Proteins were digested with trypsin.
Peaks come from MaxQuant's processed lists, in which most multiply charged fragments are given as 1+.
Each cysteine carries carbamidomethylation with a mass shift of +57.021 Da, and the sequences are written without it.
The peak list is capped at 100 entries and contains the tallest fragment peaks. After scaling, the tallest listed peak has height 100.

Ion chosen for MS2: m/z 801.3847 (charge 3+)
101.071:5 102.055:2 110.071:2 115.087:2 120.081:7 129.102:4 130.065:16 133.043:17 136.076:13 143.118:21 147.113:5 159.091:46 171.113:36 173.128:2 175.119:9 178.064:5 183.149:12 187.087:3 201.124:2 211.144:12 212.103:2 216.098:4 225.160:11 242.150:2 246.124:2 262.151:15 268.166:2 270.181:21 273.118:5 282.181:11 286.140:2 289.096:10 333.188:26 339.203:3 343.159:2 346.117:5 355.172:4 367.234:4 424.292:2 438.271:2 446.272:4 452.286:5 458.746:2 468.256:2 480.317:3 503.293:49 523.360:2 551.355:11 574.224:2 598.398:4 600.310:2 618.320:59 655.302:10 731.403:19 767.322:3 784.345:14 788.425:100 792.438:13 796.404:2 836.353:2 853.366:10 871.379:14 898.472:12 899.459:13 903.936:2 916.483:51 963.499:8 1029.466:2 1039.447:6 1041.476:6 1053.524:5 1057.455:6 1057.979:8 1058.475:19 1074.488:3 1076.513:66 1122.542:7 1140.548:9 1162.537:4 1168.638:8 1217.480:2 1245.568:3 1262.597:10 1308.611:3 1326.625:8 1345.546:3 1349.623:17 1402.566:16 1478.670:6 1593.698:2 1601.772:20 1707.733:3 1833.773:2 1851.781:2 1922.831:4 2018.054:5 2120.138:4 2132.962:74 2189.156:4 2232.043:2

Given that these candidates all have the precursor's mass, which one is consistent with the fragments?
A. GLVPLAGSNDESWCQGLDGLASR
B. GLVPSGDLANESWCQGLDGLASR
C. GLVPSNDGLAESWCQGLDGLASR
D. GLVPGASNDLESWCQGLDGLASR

Choose A, GLVPLAGSNDESWCQGLDGLASR.

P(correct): 99%
Peak annotations:
* 101.071 = immonium Q
* 102.055 = immonium E
* 133.043 = immonium C(cam)
* 143.118 = a2+
* 159.091 = immonium W
* 171.113 = b2+
* 175.119 = y1+
* 183.149 = int. PL-CO
* 211.144 = int. PL
* 216.098 = int. AGS
* 242.150 = int. LAG
* 262.151 = y2+
* 270.181 = b3+
* 282.181 = int. PLA
* 286.140 = int. GLD
* 289.096 = int. CQ
* 333.188 = y3+
* 339.203 = int. PLAG
* 343.159 = int. GLDG
* 346.117 = int. CQG
* 367.234 = b4+
* 446.272 = y4+
* 458.746 = y9++
* 480.317 = b5+
* 503.293 = y5+
* 523.360 = a6+
* 551.355 = b6+
* 600.310 = y6-H2O+
* 618.320 = y6+
* 731.403 = y7+
* 788.425 = y8+
* 898.472 = y9-H2O+
* 899.459 = y9-NH3+
* 916.483 = y9+
* 1053.524 = b11+
* 1057.979 = y20-H2O++
* 1058.475 = y20-NH3++
* 1076.513 = y10+
* 1122.542 = b12-H2O+
* 1140.548 = b12+
* 1245.568 = y11-NH3+
* 1262.597 = y11+
* 1308.611 = b13-H2O+
* 1326.625 = b13+
* 1349.623 = y12+
* 1478.670 = y13+
* 1593.698 = y14+
* 1707.733 = y15+
* 1833.773 = y17-H2O+
* 1851.781 = y17+
* 1922.831 = y18+
* 2132.962 = y20+
* 2232.043 = y21+